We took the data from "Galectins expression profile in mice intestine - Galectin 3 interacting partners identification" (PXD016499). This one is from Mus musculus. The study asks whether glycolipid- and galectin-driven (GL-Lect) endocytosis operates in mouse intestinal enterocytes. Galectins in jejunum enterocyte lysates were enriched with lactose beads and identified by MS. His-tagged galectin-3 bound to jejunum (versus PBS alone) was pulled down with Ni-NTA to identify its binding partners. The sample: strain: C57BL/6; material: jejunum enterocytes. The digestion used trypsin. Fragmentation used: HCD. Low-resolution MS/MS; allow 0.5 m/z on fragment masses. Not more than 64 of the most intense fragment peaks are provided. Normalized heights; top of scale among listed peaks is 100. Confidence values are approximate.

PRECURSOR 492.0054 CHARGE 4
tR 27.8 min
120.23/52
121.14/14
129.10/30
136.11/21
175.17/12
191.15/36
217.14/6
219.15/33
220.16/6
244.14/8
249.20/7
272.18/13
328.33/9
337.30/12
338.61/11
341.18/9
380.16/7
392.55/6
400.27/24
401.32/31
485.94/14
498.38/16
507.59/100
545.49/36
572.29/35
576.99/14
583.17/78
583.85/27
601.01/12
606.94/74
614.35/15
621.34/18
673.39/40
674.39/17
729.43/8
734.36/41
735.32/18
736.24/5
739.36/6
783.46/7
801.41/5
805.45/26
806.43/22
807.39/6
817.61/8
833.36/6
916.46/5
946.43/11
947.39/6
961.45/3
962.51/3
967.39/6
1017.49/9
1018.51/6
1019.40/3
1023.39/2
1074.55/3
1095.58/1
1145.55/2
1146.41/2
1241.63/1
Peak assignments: 175.17 y1 +R, 272.18 y2 +P, 400.27 y3 +K, 572.29 y5 +GD, 673.39 y6 +T, 337.30 y6^2, 801.41 y7 +K, 401.32 y7^2, 916.46 y8 +D, 507.59 y9^2 +P, 338.61 y9^3, 817.61 y13^2, 545.49 y13^3, 606.94 y15^3 +AI, 219.15 b2 +FA, 191.15 a2, 498.38 y9-H2O^2 or y4-NH3, 583.17 b9^2 or y14^3, 120.23 imm. F, 136.11 imm. Y, 674.39 y6 13C
Match: FAIYRWDPDKTGDKPR (very high)
Monoisotopic mass: 1963.9904 Da | Backbone bonds with an ion: 11 of 15 | Precursor neutral mass: 1963.992 Da